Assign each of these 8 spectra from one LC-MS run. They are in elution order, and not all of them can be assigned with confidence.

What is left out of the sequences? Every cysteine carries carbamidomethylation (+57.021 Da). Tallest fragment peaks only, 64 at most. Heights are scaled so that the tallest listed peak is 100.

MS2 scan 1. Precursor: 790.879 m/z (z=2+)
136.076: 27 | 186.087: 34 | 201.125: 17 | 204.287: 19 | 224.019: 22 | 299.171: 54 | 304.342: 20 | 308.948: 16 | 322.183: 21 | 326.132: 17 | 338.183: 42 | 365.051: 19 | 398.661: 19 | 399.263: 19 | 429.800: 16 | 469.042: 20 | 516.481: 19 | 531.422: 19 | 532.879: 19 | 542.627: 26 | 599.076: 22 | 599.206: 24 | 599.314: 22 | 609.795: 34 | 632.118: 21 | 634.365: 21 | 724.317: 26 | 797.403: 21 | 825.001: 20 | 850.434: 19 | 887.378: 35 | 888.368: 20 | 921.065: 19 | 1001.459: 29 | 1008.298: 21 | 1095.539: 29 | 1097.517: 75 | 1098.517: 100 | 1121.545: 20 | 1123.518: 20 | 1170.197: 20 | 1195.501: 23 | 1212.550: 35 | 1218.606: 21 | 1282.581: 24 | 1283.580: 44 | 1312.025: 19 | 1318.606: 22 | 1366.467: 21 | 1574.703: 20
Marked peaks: -
Putative IDs: not identified
Neutral mass: 1579.743 Da

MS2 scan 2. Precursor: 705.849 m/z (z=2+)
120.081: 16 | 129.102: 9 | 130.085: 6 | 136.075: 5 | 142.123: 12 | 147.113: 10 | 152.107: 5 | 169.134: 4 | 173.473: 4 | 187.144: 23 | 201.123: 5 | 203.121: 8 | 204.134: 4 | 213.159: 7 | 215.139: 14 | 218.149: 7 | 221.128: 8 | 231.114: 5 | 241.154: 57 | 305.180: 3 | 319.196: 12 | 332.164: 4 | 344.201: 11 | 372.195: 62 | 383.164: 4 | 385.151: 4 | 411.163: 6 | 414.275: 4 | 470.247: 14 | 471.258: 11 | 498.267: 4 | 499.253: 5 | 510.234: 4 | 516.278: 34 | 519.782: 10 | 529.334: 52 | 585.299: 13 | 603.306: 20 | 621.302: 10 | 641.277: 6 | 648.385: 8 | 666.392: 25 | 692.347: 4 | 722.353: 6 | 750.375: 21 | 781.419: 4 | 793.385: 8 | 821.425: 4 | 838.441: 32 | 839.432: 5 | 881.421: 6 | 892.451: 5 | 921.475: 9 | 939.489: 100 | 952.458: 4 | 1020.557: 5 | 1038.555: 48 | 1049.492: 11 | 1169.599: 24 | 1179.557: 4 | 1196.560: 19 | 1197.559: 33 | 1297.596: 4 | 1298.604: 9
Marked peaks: 147.113 y(1), 204.134 y(2), 305.180 y(3), 516.278 y(5), 603.306 y(6), 750.375 y(7), 952.458 y(9), 1049.492 y(10), 1196.560 y(11), 1297.596 y(12), 215.139 b(2), 129.102 y(1)-H2O, 130.085 y(1)-NH3, 498.267 y(5)-H2O, 499.253 y(5)-NH3, 585.299 y(6)-H2O, 344.201 b(3)-H2O, 187.144 a(2), 120.081 F immonium
Putative IDs:
1. LTFD[Dehydrated]TTFSPNTGK (moderate)
2. LTFDT[Dehydrated]TFSPNTGK (very low)
3. LTFDTT[Dehydrated]FSPNTGK (very low)
Neutral mass: 1409.683 Da

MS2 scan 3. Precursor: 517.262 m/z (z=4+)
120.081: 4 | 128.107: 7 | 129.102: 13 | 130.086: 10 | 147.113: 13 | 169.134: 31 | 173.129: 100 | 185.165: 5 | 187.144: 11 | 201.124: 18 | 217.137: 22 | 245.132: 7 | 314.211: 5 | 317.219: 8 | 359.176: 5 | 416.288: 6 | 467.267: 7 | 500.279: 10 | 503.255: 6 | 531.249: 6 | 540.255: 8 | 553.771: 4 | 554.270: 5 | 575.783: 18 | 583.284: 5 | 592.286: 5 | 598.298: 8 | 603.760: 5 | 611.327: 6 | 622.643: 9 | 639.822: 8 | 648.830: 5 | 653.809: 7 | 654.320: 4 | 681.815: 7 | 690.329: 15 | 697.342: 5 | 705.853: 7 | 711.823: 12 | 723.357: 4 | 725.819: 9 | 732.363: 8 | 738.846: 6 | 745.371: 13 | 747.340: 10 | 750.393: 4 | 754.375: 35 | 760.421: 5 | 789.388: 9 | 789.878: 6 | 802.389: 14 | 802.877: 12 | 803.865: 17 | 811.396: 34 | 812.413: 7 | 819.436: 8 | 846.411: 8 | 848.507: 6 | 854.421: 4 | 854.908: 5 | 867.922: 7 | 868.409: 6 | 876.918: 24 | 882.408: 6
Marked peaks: 147.113 y(1), 317.219 y(3), 416.288 y(4), 583.284 y(5), 592.286 y(11)++, 648.830 y(12)++, 705.853 y(13)++, 754.375 y(14)++, 811.396 y(15)++, 876.918 y(16)++, 201.124 b(2), 314.211 b(3), 129.102 y(1)-H2O, 130.086 y(1)-NH3, 639.822 y(12)-H2O++, 697.342 y(13)-NH3++, 745.371 y(14)-H2O++, 802.389 y(15)-H2O++, 802.877 y(15)-NH3++, 867.922 y(16)-H2O++, 868.409 y(16)-NH3++, 173.129 a(2), 217.137 int. LM-CO, 245.132 int. LM, 359.176 int. LMN
Putative IDs:
1. TVLMNPNIASVQTNEVGLK plus a calcium ion in place of two protons (+37.947 Da), site not determined (high)
Neutral mass: 2065.019 Da

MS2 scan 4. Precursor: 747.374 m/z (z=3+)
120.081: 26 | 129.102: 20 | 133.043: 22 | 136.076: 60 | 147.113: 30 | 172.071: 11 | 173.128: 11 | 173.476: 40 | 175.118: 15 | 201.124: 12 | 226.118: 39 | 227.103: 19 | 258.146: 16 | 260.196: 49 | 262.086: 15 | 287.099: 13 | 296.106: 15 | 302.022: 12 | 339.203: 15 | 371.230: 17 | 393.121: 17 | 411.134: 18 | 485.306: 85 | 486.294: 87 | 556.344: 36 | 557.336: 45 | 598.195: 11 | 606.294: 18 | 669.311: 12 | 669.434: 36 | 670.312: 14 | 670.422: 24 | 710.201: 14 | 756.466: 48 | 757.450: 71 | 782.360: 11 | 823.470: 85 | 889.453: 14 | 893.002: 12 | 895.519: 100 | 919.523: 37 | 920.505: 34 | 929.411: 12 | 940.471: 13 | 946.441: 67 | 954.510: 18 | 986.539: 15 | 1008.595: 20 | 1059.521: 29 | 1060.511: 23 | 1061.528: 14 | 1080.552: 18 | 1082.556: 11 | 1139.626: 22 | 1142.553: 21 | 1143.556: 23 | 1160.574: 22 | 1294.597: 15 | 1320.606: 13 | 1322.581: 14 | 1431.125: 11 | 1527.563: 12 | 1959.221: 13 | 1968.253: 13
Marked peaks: 147.113 y(1), 260.196 y(2), 486.294 y(4), 557.336 y(5), 670.422 y(6), 757.450 y(7), 920.505 y(8), 1080.552 y(9), 172.071 b(2), 287.099 b(3), 946.441 b(8), 1059.521 b(9), 1160.574 b(10), 1320.606 b(11), 129.102 y(1)-H2O, 371.230 y(3)-H2O, 929.411 b(8)-NH3, 1142.553 b(10)-H2O, 1143.556 b(10)-NH3, 393.121 int. CYS-H2O, 411.134 int. CYS, 120.081 F immonium, 133.043 C(cam) immonium, 136.076 Y immonium
Putative IDs:
1. GNDQVRFELTCYSLAPQ[Deamidated]IK (moderate)
2. GNDQVRFELTCYSLAPQIK selected as M+1 (very low)
Neutral mass: 2239.100 Da

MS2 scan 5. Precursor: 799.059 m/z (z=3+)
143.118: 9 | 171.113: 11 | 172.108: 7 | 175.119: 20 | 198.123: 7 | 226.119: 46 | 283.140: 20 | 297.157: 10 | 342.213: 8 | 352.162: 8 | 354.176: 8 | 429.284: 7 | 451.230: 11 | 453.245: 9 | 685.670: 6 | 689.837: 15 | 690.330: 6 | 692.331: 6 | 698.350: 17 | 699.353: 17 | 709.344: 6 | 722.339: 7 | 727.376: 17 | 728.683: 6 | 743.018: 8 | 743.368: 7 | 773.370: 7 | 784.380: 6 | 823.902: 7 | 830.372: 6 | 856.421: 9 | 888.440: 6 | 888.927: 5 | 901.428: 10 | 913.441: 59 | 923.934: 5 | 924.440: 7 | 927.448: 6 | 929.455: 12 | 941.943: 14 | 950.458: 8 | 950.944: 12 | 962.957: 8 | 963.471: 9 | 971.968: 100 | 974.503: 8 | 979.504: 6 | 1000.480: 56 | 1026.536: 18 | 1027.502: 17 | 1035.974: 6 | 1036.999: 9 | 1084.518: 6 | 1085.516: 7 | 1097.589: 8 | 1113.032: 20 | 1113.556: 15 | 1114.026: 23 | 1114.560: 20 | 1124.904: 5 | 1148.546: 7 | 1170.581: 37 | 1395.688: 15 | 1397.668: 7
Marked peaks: -
Putative IDs: no reliable match
Neutral mass: 2394.155 Da

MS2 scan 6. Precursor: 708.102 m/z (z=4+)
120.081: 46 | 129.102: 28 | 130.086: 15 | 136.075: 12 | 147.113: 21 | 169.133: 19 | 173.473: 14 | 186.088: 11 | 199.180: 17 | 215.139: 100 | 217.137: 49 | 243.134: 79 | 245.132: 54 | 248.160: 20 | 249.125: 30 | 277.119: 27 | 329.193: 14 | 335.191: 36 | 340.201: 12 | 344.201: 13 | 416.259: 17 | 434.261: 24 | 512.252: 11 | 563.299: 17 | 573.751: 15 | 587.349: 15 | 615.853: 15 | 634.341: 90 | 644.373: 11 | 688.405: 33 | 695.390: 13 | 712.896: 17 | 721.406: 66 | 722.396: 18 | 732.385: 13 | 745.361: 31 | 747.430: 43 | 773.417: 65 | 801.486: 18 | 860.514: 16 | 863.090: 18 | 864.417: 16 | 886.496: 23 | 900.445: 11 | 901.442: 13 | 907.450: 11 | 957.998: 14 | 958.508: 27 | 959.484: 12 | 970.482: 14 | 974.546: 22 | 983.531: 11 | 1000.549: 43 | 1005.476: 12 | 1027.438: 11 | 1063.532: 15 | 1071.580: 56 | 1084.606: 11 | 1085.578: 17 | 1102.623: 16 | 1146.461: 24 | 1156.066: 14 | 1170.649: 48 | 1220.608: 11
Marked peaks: 147.113 y(1), 248.160 y(2), 335.191 y(3), 434.261 y(4), 563.299 y(5), 634.341 y(6), 747.430 y(7), 860.514 y(8), 974.546 y(9), 1102.623 y(10), 615.853 y(11)++, 721.406 y(13)++, 970.482 y(17)++, 1063.532 y(19)++, 1156.066 y(21)++, 1220.608 y(22)++, 863.090 y(23)+++, 243.134 b(2), 1027.438 b(9), 129.102 y(1)-H2O, 130.086 y(1)-NH3, 1084.606 y(10)-H2O, 1085.578 y(10)-NH3, 712.896 y(13)-NH3++, 215.139 a(2), 186.088 int. GQ, 249.125 int. EF-CO, 277.119 int. EF, 340.201 int. PNK, 120.081 F immonium
Putative IDs:
1. IEFEGQSVDFVDPNKQNLIAEVSTK and a sodium ion in place of a proton (+21.982 Da), position not fixed by the fragments (high)
Neutral mass: 2828.379 Da

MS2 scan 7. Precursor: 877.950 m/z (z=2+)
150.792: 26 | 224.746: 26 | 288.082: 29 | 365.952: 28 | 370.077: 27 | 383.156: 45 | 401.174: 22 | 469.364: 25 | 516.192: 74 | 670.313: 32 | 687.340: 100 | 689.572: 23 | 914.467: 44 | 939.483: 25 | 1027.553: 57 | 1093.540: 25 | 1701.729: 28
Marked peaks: 687.340 y(6), 914.467 y(8), 1027.553 y(9), 288.082 b(3), 516.192 b(5), 670.313 y(6)-NH3, 383.156 b(4)-H2O
Putative IDs:
1. [Formyl]-DGSIDLVINLPNNNTK (low)
Neutral mass: 1753.885 Da

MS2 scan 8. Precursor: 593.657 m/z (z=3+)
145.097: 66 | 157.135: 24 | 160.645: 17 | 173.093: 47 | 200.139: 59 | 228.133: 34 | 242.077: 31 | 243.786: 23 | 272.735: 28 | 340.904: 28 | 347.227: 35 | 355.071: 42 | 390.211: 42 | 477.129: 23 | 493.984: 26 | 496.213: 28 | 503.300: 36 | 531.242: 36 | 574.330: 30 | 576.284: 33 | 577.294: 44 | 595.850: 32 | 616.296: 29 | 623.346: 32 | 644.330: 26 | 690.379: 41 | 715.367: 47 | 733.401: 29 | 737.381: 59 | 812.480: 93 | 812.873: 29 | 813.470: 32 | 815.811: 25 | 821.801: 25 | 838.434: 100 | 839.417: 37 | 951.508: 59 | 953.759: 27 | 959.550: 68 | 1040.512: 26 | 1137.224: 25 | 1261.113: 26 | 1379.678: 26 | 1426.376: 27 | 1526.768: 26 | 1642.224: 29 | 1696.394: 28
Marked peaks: 347.227 y(3), 623.346 y(5), 737.381 y(6), 838.434 y(7), 951.508 y(8), 173.093 b(2), 531.242 b(6), 644.330 b(7), 715.367 b(8), 145.097 a(2)
Putative IDs:
1. TAVDSGIALLTNFQ[Deamidated]VTK (moderate)
2. TAVDSGIALLTN[Deamidated]FQVTK (very low)
Neutral mass: 1777.949 Da

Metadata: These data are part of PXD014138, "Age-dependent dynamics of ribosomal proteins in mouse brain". The biological source of the sample is Mus musculus. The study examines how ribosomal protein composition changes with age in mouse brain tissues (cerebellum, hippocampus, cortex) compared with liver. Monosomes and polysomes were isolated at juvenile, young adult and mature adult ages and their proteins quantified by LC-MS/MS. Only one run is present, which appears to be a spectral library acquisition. Sample conditions: strain: CD-1 IGS. The digestion used trypsin. Which instrument? Orbitrap Fusion.